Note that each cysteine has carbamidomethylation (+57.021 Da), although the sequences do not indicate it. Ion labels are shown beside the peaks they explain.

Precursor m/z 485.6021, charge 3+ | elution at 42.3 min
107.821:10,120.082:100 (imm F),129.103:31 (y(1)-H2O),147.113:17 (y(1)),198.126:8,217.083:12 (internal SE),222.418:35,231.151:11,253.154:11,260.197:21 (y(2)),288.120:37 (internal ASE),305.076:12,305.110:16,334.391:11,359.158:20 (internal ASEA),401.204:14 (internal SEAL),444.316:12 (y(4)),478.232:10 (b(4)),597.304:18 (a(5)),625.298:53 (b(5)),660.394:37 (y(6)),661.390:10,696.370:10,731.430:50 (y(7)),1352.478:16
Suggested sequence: KYDAFVASEALIK (secure, 99%)
Precursor mass error: +1.9 ppm
Bonds covered: 7 of 12
Protein: Ribosomal protein (SMACR_06705, A0A8S8ZX73)
Precursor neutral mass: 1453.784 Da
Stretches of unproven order: K1-A4, S8-E9, A10-L11

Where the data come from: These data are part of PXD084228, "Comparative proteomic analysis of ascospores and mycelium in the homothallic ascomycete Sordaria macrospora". Organism(s): Sordaria macrospora. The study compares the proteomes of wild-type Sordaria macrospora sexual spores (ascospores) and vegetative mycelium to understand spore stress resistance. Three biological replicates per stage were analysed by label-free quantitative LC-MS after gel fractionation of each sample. Recorded for this sample: genotype: wild type; medium: SWG medium. Digestion was done with trypsin. Instrument used: Q Exactive HF. Fragmentation used: HCD.